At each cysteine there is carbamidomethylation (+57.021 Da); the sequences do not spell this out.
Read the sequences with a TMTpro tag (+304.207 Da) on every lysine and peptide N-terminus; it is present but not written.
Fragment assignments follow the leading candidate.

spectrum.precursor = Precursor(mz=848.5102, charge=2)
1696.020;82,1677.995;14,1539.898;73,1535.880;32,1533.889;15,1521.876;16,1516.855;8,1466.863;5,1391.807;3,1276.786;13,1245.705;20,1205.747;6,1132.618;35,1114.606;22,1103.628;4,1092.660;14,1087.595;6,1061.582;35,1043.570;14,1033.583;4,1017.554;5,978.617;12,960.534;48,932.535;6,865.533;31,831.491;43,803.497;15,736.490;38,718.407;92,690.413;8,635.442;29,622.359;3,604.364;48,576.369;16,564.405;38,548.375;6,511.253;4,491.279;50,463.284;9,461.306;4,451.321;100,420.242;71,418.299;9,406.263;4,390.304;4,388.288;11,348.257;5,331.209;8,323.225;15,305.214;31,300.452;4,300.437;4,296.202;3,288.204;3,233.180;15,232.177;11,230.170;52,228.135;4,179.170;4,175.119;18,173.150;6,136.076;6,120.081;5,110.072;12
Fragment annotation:
y(1) +K	451.321
y(2) +I	564.405
y(3) +A	635.442
y(4) +T	736.490
y(5) +E	865.533
y(6) +I	978.617
y(7) +N	1092.660
y(8) +L	1205.747
y(9) +A	1276.786
b(1) +D	420.242
b(2) +A	491.279
b(3) +L	604.364
b(4) +N	718.407
b(5) +I	831.491
b(6) +E	960.534
b(7) +T	1061.582
b(8) +A	1132.618
b(9) +I	1245.705
b(7)-H2O	1043.570
b(8)-H2O	1114.606
a(2)	463.284
a(3)	576.369
a(4)	690.413
a(5)	803.497
a(6)	932.535
a(7)	1033.583
parent	1696.020
LN internal	228.135
intact tag	305.214
Best hit: DALNIETAIK (very strong, 99%)
Mods: only the fixed ones; Precursor mass error: -0.3 ppm; Bonds covered: 9 of 9; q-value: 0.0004; Precursor neutral mass: 1695.006 Da

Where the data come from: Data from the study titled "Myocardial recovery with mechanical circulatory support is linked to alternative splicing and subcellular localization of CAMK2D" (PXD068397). The origin of the sample is Homo sapiens. Enzyme used for proteolysis: trypsin. Run on Q Exactive HF-X. Where isotope peaks gave a fragment's charge, it was converted to its singly charged m/z.